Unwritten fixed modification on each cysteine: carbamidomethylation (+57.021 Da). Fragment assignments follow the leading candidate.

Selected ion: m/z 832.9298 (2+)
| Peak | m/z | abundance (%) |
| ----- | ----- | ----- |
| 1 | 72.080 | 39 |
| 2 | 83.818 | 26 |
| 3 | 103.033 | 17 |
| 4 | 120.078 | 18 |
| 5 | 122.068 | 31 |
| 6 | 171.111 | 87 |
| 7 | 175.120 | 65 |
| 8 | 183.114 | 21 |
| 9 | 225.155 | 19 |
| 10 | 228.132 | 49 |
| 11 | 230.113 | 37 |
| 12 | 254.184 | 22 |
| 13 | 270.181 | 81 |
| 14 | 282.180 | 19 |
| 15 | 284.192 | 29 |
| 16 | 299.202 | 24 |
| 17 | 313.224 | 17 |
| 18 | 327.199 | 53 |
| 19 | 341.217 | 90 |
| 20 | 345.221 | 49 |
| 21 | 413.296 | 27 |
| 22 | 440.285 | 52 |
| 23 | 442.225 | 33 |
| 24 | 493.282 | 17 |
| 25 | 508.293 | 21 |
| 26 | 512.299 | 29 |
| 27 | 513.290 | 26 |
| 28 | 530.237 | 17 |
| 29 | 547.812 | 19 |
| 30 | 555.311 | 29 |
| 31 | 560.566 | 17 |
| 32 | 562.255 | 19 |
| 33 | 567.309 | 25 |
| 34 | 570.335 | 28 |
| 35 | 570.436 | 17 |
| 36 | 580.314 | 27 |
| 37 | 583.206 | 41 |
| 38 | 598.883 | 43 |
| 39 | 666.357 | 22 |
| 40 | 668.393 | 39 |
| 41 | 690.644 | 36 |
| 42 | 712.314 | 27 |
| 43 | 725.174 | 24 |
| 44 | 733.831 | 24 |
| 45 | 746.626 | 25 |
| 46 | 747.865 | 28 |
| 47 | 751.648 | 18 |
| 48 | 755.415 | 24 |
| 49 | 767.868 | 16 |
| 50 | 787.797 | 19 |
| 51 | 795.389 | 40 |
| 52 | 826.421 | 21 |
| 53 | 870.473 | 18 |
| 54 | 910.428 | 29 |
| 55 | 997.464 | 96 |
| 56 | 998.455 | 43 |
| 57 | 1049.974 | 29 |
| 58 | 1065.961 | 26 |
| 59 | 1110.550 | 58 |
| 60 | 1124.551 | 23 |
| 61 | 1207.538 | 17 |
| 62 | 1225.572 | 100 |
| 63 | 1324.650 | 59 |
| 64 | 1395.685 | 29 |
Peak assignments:
175.12	y1
345.22	y3
508.29	y4
666.36	y6
795.39	y7
910.43	y8
997.46	y9
1110.55	y10
1225.57	y11
1324.65	y12
1395.69	y13
747.87	y14^2
171.11	b2
270.18	b3
341.22	b4
440.29	b5
555.31	b6
668.39	b7
755.42	b8
870.47	b9
1207.54	y11-H2O
767.87	y15-NH3^2
313.22	a4
228.13	internal-GVA
72.08	Imm-V
Proposed sequence: IGVAVDLSDESAYAVR (very strong, 99%)
Modified residues: none
Elemental formula: C72H117N19O26
Monoisotopic mass: 1663.8417 Da
Error: +2.0 ppm
Cleavages seen: 12 of 15
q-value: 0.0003
Protein match: UspA domain-containing protein (L484_000044, W9SF43)
Order not shown by the fragments: I1-G2, S11-A12, A14-V15

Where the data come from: The biological source of the sample is Morus alba. Enzyme: trypsin. These are CID spectra acquired on 6550 iFunnel Q-TOF LC/MS.